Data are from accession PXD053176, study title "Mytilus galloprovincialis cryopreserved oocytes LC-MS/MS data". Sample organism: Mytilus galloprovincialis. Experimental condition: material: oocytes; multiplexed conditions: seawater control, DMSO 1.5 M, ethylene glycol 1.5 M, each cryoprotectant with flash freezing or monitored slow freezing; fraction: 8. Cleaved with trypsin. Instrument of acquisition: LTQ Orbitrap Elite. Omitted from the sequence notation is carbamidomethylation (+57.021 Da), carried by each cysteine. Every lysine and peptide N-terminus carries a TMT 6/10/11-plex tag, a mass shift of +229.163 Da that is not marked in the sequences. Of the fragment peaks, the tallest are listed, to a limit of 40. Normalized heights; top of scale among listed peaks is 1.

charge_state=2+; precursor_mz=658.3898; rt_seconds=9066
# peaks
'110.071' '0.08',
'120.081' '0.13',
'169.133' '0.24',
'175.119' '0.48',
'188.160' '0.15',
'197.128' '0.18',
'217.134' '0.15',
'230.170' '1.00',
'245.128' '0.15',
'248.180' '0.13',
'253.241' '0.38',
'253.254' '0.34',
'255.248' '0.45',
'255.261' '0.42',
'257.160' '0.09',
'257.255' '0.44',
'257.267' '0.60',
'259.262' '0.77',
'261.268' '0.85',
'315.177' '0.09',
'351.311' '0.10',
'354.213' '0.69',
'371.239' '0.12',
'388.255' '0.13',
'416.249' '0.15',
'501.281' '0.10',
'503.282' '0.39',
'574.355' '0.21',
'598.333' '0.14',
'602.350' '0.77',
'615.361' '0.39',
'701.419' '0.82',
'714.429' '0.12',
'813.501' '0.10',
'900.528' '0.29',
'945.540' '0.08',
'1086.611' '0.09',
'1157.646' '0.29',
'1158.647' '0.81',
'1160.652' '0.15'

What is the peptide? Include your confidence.
WSVVPFPVR (confidence 0.99)

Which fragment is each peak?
[(120.08, "imm. F"), (175.12, "y1+"), (230.17, "cleaved tag"), (257.16, "y2-NH3+"), (354.21, "y3-NH3+"), (371.24, "y3+"), (388.26, "a1+"), (416.25, "b1+"), (501.28, "y4-NH3+"), (503.28, "b2+"), (574.36, "a3+"), (598.33, "y5-NH3+"), (602.35, "b3+"), (615.36, "y5+"), (701.42, "b4+"), (714.43, "y6+"), (813.50, "y7+"), (900.53, "y8+"), (945.54, "b6+")]

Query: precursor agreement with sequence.
Calculated m/z 658.3898 implies an error of -0.1 ppm.

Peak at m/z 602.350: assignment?
m/z 602.350 represents b3+, namely the first 3 residues (WSV), charge 1+.

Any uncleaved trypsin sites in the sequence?
The peptide contains none.

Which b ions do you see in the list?
b1, b2, b3, b4 and b6.